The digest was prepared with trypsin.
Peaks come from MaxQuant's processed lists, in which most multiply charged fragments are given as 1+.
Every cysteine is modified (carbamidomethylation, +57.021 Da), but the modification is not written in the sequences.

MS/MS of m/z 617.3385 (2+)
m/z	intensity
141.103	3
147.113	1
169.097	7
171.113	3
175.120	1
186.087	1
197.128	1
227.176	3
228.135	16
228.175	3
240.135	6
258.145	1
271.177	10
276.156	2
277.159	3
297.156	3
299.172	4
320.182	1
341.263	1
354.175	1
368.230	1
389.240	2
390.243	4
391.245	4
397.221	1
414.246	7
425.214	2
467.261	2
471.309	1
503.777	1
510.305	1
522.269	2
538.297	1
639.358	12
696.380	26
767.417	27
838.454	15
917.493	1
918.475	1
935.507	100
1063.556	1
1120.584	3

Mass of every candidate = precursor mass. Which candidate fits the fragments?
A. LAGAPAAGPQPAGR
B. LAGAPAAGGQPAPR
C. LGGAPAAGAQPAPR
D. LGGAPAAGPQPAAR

Option D. Matched b and y ions stand at 2 for A, 2 for B, 14 for C and 16 for D.

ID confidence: 99%
Ions assigned: 141.103 (int. AP-CO); 169.097 (int. AP); 171.113 (b2); 175.120 (y1); 186.087 (int. GGA); 228.135 (b3); 240.135 (int. APA); 271.177 (a4); 297.156 (int. QPA); 299.172 (b4); 354.175 (int. AGPQ); 397.221 (y4-NH3); 414.246 (y4); 467.261 (b6); 503.777 (y11^2+); 510.305 (a7); 522.269 (int. PAAGPQ); 538.297 (b7); 639.358 (y6); 696.380 (y7); 767.417 (y8); 838.454 (y9); 917.493 (b11); 918.475 (y10-NH3); 935.507 (y10); 1063.556 (y12); 1120.584 (y13)